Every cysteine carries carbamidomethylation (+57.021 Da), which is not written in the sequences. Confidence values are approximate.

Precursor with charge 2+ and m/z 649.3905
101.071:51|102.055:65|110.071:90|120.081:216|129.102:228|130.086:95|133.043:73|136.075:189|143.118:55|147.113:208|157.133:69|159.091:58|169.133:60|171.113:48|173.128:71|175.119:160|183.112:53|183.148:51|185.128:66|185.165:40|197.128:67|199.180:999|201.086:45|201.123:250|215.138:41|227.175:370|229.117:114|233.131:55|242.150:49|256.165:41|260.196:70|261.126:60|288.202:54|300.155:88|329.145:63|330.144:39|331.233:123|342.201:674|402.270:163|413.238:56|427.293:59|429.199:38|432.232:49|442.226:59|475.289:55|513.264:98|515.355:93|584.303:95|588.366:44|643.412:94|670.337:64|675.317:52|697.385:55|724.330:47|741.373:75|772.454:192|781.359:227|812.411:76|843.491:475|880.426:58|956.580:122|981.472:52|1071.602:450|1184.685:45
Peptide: LLDIAEQLAAIK
Probability: 99%
PTMs: none
Molecular formula: C59H104N14O18
Calculated mass: 1296.7653 Da
Backbone bonds with an ion: 11 of 11
Observed mass: 1296.766 Da
Fragment matches:
| m/z | ion |
|---|---|
| 147.113 | y1 |
| 260.196 | y2 |
| 331.233 | y3 |
| 402.270 | y4 |
| 515.355 | y5 |
| 643.412 | y6 |
| 772.454 | y7 |
| 843.491 | y8 |
| 956.580 | y9 |
| 1071.602 | y10 |
| 1184.685 | y11 |
| 227.175 | b2 |
| 342.201 | b3 |
| 129.102 | y1-H2O |
| 130.086 | y1-NH3 |
| 199.180 | a2 |
| 157.133 | int(IA-CO) |
| 185.128 | int(IA) |
| 201.086 | int(AE) |
| 201.123 | int(LD-CO) |
| 229.117 | int(LD) |
| 242.150 | int(QL) |
| 256.165 | int(LAA) |
| 300.155 | int(DIA) |
| 329.145 | int(AEQ) |
| 413.238 | int(LDIA) |
| 429.199 | int(DIAE) |
| 442.226 | int(IAEQ) |
| 101.071 | Q immonium |
| 102.055 | E immonium |

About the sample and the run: The sample material stems from Moorella thermoacetica ATCC 39073. Conditions of this sample: strain: ATCC 39073; material: spores; treatment: sporulation at 55 °C; medium: meat liver agar; extract: total spore protein extract. Enzymatic digestion was performed using trypsin. Precursors were fragmented using HCD; instrument: Exactive Plus.